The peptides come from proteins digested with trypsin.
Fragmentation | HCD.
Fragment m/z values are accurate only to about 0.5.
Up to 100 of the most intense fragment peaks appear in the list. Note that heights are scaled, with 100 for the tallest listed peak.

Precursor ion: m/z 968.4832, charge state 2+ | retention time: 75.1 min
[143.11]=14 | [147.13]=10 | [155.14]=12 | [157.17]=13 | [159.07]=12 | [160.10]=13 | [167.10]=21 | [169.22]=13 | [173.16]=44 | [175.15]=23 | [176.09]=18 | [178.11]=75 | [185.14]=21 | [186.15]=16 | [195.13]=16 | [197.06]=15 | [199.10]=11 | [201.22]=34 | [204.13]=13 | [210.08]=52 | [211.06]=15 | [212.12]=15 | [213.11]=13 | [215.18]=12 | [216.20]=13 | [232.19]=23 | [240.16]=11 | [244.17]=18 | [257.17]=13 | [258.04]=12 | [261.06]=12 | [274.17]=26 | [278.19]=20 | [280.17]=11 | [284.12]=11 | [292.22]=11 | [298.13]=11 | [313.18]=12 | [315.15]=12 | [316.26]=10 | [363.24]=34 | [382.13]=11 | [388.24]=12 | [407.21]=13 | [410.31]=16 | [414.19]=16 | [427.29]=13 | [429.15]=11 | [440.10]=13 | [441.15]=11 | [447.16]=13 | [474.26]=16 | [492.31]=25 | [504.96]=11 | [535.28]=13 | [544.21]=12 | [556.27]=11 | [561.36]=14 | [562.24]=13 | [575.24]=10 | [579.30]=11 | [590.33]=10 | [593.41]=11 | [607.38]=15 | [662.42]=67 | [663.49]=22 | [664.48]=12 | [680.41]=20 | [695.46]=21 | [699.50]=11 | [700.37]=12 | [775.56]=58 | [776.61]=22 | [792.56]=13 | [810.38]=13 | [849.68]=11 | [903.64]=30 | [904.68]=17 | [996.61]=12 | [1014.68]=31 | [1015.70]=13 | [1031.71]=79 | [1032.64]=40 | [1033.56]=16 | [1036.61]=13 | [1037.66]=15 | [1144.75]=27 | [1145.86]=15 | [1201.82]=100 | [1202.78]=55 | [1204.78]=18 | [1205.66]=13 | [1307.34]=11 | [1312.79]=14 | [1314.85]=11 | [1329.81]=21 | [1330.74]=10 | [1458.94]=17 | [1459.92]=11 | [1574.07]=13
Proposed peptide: SIYNEQGIQQIGLEMGR
Reliability: 0.99
Other contenders: none
Formula: C82H134N24O28S | Monoisotopic mass: 1934.9520 Da | Matched intensity: 44% | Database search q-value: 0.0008
Identified fragments:
y11: 1201.82
y9: 1031.71
y6: 662.42
y7: 775.56
y11 13C: 1202.78
a2: 173.16
y9 13C: 1032.64
b2: 201.22
y3: 363.24
y8: 903.64
y10: 1144.75
y4: 492.31
y2: 232.19
y1: 175.15
y6 13C: 663.49
y7 13C: 776.61
y12: 1329.81
y8 13C: 904.68
y13: 1458.94
b5: 607.38
y10 13C: 1145.86
y12-NH3: 1312.79
b7: 792.56
y1-H2O: 157.17
y2-NH3: 215.18
y13 13C: 1459.92
a5: 579.30
y12 13C: 1330.74
b5-NH3: 590.33